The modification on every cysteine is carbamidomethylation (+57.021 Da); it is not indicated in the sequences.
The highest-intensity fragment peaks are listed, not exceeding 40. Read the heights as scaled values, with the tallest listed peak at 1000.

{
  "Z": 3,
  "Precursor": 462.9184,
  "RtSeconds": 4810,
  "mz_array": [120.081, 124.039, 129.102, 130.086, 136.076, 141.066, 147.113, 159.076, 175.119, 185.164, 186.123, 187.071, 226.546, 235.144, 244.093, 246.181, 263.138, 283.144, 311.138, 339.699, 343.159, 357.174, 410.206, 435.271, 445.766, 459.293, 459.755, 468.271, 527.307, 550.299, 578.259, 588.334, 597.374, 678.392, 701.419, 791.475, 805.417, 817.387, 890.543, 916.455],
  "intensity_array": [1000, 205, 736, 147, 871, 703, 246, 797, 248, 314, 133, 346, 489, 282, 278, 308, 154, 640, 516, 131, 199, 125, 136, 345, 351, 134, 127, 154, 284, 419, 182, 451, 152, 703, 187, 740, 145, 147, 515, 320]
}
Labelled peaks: 175.119 [y1 +R], 435.271 [y3 +FL], 550.299 [y4 +D], 678.392 [y5 +K], 339.699 [y5++], 791.475 [y6 +I], 890.543 [y7 +V], 527.307 [y8++ +Y], 187.071 [b2 +GE], 578.259 [b5-H2O], 159.076 [a2], 235.144 [YV-CO internal], 263.138 [YV internal], 283.144 [FY-CO internal], 311.138 [FY internal], 410.206 [FYV internal], 120.081 [F immonium], 136.076 [Y immonium]
Possible identities:
1. GEFYVIKDFLR (prob. 99%)
Elemental formula: C67H99N15O17; Calculated monoisotopic mass: 1385.7343 Da; Precursor error: -0.7 ppm; Explained intensity: 58%; Cleavages seen: 8 of 10; From protein: Metal-dependent carboxypeptidase (Ferpe_0864, H9UBT5); Observed mass: 1385.733 Da

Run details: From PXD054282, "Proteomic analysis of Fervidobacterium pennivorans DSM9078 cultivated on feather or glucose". Material from Fervidobacterium pennivorans DSM 9078 was analysed. Conditions of this sample: strain: DSM 9078; genome: CP003260. Protease used: trypsin. The measurements were made on Orbitrap Exploris 480.